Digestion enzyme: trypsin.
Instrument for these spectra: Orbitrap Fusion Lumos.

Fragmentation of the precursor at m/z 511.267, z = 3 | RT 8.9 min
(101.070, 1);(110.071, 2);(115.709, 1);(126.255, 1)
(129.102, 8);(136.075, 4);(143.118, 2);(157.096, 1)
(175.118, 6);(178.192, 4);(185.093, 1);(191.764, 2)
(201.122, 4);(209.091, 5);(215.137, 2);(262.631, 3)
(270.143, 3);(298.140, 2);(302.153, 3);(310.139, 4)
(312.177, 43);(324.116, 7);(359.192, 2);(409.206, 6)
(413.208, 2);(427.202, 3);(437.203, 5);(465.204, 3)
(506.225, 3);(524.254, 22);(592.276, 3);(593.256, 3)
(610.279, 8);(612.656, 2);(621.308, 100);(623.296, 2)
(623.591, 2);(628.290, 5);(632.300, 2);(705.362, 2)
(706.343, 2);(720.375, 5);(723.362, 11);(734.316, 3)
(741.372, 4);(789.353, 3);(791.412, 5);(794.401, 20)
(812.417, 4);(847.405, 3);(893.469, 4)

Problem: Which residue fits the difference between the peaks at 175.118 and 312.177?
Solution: The interval measures 137.059 and matches histidine (H), residue mass 137.059.

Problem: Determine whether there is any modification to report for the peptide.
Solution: No, there is none to report.

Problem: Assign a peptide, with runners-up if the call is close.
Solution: QPDLSSIAVPPDHR
Reliability: 0.99

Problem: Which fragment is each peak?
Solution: {"y1 +R": 175.118, "y2 +H": 312.177, "y3 +D": 427.202, "y4 +P": 524.254, "y4 2+": 262.631, "y5 +P": 621.308, "y6 +V": 720.375, "y7 +A": 791.412, "b6": 628.290, "b7 +I": 741.372, "b8 +A": 812.417, "y5-H2O 2+": 302.153, "b2-NH3": 209.091, "b3-NH3": 324.116, "b4-NH3": 437.203, "b6-H2O": 610.279, "b7-H2O": 723.362, "b8-H2O": 794.401, "b9-H2O": 893.469, "a1": 101.070, "int LS": 201.122, "int PPD": 310.139, "int SSIA": 359.192, "int VPPD": 409.206, "immonium H": 110.071}

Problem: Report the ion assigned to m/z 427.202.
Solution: Ion: y3. m/z: 427.202. Corresponds to the last 3 residues (DHR), charge 1+.